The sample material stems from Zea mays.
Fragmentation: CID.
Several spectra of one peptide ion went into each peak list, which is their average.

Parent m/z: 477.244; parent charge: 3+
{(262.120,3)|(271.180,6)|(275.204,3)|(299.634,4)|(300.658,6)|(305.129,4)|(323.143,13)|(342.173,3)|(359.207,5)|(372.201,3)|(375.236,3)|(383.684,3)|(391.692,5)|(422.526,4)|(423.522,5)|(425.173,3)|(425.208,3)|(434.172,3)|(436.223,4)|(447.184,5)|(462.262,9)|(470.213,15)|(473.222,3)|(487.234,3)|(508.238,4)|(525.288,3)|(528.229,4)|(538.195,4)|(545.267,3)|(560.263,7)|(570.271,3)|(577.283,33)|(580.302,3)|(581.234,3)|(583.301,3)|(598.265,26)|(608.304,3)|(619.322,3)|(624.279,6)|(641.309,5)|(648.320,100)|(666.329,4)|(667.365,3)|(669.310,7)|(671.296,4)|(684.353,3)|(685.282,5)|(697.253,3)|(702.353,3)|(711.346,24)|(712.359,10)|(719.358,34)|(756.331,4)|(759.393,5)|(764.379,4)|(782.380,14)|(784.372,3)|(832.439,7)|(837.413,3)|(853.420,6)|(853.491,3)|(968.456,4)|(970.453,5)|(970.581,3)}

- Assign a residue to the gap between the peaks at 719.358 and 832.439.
  The gap amounts to 113.081; the matching residue is leucine or isoleucine (L/I) at residue mass 113.084.

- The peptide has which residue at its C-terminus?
  R = arginine.

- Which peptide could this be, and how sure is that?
  ANHFQLAADSLSR
Confidence: high

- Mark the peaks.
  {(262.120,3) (unknown)|(271.180,6) (unknown)|(275.204,3) (unknown)|(299.634,4) (b5^2)|(300.658,6) (unknown)|(305.129,4) (b3-18)|(323.143,13) (b3)|(342.173,3) (unknown)|(359.207,5) (unknown)|(372.201,3) (unknown)|(375.236,3) (y3)|(383.684,3) (unknown)|(391.692,5) (b7^2)|(422.526,4) (unknown)|(423.522,5) (unknown)|(425.173,3) (unknown)|(425.208,3) (unknown)|(434.172,3) (unknown)|(436.223,4) (unknown)|(447.184,5) (unknown)|(462.262,9) (y4)|(470.213,15) (b4)|(473.222,3) (unknown)|(487.234,3) (unknown)|(508.238,4) (unknown)|(525.288,3) (unknown)|(528.229,4) (b10^2)|(538.195,4) (unknown)|(545.267,3) (y10-18^2)|(560.263,7) (y5-17)|(570.271,3) (a5)|(577.283,33) (y5)|(580.302,3) (unknown)|(581.234,3) (b5-17)|(583.301,3) (unknown)|(598.265,26) (b5)|(608.304,3) (unknown)|(619.322,3) (unknown)|(624.279,6) (unknown)|(641.309,5) (unknown)|(648.320,100) (y6)|(666.329,4) (unknown)|(667.365,3) (unknown)|(669.310,7) (unknown)|(671.296,4) (unknown)|(684.353,3) (unknown)|(685.282,5) (unknown)|(697.253,3) (unknown)|(702.353,3) (unknown)|(711.346,24) (b6)|(712.359,10) (b6 13C)|(719.358,34) (y7)|(756.331,4) (unknown)|(759.393,5) (unknown)|(764.379,4) (b7-18)|(782.380,14) (b7)|(784.372,3) (unknown)|(832.439,7) (y8)|(837.413,3) (unknown)|(853.420,6) (b8)|(853.491,3) (unknown)|(968.456,4) (b9)|(970.453,5) (unknown)|(970.581,3) (unknown)}

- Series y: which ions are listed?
  y3, y4, y5, y6, y7 and y8.

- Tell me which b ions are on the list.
  b3, b4, b5, b6, b7, b8, b9 and b10.

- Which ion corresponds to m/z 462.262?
  Ion y4 is the peak at m/z 462.262: the last 4 residues (SLSR), charge 1+.